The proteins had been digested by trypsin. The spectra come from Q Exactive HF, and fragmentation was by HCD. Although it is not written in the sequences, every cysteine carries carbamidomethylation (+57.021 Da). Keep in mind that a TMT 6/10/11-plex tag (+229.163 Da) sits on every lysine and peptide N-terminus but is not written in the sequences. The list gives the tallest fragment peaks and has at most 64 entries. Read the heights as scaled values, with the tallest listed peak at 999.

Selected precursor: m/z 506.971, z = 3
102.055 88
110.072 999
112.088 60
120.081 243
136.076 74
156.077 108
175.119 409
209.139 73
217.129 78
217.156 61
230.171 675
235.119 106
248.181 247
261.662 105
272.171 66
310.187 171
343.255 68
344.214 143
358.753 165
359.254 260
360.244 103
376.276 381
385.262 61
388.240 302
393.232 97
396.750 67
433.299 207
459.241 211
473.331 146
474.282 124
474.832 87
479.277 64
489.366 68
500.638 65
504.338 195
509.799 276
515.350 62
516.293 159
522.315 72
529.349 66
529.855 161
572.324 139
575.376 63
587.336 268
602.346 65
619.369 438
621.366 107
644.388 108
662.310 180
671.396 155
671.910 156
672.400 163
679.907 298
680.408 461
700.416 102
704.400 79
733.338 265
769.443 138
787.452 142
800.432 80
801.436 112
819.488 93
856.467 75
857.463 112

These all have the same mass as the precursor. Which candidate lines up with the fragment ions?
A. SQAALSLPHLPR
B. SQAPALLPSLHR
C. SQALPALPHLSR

A fits best. b and y ion matches: 12 for A, 2 for B and 2 for C.

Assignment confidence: confident
Assignments:
imm(H)	110.072
imm(R-NH3)	112.088
y1	175.119
whole tag	230.171
y4++	261.662
y2	272.171
y5++	310.187
y3	385.262
b3	516.293
y4	522.315
b4	587.336
y5-NH3	602.346
y5	619.369
b5	700.416
b6-H2O	769.443
b6	787.452
y7	819.488